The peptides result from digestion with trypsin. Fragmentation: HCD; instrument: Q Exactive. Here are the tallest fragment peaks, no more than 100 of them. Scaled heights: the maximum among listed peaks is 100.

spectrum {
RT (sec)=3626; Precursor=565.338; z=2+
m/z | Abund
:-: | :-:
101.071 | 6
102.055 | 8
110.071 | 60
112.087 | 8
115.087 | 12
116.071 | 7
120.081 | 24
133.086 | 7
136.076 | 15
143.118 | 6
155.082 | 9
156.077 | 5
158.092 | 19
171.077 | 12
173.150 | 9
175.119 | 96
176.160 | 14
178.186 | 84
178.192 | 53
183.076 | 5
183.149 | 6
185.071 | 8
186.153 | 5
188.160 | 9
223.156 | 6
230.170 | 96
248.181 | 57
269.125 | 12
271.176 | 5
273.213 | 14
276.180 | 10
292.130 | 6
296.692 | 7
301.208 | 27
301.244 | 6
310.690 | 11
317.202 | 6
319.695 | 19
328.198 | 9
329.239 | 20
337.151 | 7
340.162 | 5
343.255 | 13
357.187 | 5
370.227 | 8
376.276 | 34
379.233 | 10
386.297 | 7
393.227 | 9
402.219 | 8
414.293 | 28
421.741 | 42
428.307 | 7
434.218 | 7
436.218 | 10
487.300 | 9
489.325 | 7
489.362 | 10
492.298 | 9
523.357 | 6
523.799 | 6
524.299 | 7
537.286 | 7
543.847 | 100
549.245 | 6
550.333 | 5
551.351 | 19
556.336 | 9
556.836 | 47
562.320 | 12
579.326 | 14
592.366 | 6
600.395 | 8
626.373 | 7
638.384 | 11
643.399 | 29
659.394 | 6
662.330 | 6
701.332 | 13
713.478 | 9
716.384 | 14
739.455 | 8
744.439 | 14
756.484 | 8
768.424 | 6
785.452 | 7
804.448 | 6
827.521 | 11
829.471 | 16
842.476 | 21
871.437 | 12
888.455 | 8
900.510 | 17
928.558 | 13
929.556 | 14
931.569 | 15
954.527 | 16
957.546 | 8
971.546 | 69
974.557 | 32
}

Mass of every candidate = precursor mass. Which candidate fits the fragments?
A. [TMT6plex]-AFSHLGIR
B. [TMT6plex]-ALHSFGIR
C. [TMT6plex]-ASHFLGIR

Answer: B

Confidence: 99%
Annotated peaks:
y1	175.119
y4	492.298
y5	579.326
y6	716.384
y7	829.471
b1	301.208
b2	414.293
b3	551.351
b4	638.384
b4^2+	319.695
b5	785.452
b5^2+	393.227
b6	842.476
b6^2+	421.741
y1-NH3	158.092
y2-NH3	271.176
y3-NH3	328.198
b4-H2O^2+	310.690
a1	273.213
a2	386.297
a3	523.357
precursor-H2O^2+	556.336
internal-SFG	292.130
immonium H	110.071
immonium R-NH3	112.087
immonium F	120.081
intact tag	230.170